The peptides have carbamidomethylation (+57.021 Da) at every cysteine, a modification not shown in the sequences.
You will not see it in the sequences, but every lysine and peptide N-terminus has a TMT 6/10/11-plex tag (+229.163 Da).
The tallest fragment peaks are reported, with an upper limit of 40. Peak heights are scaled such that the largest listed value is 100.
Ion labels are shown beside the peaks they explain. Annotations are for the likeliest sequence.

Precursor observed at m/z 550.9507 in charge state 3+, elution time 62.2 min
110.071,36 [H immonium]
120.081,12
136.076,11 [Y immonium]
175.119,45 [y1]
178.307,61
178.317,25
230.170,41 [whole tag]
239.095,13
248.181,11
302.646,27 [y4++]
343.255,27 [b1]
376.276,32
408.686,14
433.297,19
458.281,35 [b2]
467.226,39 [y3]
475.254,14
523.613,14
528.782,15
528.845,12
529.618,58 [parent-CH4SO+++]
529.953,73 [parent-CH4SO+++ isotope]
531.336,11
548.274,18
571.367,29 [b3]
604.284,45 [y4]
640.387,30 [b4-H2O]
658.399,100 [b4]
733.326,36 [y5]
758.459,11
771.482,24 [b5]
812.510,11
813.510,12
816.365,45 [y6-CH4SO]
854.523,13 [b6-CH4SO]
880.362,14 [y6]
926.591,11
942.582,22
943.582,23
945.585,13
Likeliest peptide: LDLSLM[Oxidation]EHYER 0.99
Mods: oxidation on M6
Chemical formula: C69[13C]4H116N17[15N]O23S
Intensity explained: 66%
Bonds covered: 9 of 10
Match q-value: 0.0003
Precursor neutral mass: 1649.830 Da
Order taken from the database: Y9-E10

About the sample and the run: The sample under study is from Arabidopsis thaliana. Recorded for this sample: strain: Col-4; material: seedlings; genotype: wild type; medium: half-strength Murashige and Skoog, 1% sucrose, agar; fraction: 5. Proteins were proteolysed with trypsin. The peptide ions were fragmented by HCD; the mass spectrometer was Orbitrap Fusion Lumos.